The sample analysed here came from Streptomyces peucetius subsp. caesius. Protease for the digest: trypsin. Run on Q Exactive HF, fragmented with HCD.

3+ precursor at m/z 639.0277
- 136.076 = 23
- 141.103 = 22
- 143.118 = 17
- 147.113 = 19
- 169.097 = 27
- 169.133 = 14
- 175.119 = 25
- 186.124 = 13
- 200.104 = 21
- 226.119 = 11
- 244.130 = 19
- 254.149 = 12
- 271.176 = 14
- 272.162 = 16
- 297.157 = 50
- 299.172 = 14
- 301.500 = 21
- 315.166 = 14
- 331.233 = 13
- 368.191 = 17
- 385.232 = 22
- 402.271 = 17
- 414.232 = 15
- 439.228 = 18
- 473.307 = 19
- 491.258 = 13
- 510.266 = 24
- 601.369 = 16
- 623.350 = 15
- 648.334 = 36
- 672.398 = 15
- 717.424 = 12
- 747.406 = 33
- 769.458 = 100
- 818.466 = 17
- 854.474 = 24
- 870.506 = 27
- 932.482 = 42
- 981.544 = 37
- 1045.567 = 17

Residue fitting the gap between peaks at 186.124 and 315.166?
The match is glutamate (E): gap 129.042, residue mass 129.043.

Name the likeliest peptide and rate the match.
1) KGEVSFVQGLTPAQAAALK: 0.99

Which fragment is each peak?
147.113 y1 | 331.233 y3 | 402.271 y4 | 473.307 y5 | 601.369 y6 | 672.398 y7 | 769.458 y8 | 385.232 y8++ | 870.506 y9 | 186.124 b2 | 315.166 b3 | 414.232 b4 | 648.334 b6 | 747.406 b7 | 932.482 b9 | 1045.567 b10 | 169.097 b2-NH3 | 297.157 b3-H2O | 200.104 internal AQ | 254.149 internal GLT-H2O | 272.162 internal GLT | 299.172 internal QGL | 368.191 internal PAQA | 439.228 internal PAQAA | 510.266 internal PAQAAA

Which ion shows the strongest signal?
The signal at m/z 769.458 corresponds to y8, namely the last 8 residues (PAQAAALK), charge 1+.

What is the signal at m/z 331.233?
Ion y3 is the peak at m/z 331.233: the last 3 residues (ALK), charge 1+.

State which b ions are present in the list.
b2, b3, b4, b6, b7, b9 and b10.

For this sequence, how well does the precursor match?
Computed m/z 639.0264, giving +2.0 ppm error.